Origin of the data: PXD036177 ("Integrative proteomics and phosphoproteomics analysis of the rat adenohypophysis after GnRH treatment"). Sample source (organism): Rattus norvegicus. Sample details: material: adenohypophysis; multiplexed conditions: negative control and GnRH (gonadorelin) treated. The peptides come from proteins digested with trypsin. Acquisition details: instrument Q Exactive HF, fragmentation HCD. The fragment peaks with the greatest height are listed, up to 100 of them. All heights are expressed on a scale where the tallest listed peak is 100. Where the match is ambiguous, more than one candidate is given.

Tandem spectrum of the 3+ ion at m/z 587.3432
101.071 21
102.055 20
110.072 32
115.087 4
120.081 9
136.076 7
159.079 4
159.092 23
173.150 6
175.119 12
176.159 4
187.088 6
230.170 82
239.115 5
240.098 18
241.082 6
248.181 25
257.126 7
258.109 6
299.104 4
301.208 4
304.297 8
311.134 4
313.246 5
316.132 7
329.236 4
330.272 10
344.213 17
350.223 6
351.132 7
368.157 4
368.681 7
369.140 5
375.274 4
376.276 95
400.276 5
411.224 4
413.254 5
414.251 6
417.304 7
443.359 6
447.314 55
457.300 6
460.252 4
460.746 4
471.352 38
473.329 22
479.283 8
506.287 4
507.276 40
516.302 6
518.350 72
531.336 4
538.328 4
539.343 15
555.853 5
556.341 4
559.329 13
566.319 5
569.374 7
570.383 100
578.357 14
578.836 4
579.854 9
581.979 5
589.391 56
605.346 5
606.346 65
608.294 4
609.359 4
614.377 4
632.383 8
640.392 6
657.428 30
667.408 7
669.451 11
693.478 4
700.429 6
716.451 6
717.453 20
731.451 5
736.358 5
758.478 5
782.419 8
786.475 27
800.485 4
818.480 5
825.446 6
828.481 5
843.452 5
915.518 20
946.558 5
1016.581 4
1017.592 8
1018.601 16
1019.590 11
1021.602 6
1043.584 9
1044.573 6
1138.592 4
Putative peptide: K[TMT6plex]LWEEQQAAAK[TMT6plex] (confidence 99%)
PTMs: a TMT 6/10/11-plex tag on K1 and a TMT 6/10/11-plex tag on K11 | Chemical formula: C74[13C]8H132N18[15N]2O22 | Calculated mass: 1759.0034 Da | Precursor mass error: +2.5 ppm | Explained intensity: 44% | Organism: Rattus norvegicus | Observed mass: 1759.008 Da | Order taken from the database: K1-L2
Marked peaks: 101.071 is imm. Q | 102.055 is imm. E | 159.092 is imm. W | 230.170 is tag ion | 330.272 is a1 | 376.276 is y1 | 443.359 is a2 | 447.314 is y2 | 471.352 is b2 | 518.350 is y3 | 589.391 is y4 | 640.392 is b3-NH3 | 657.428 is b3 | 700.429 is y5-NH3 | 717.453 is y5 | 758.478 is a4 | 786.475 is b4 | 828.481 is y6-NH3 | 915.518 is b5 | 1043.584 is b6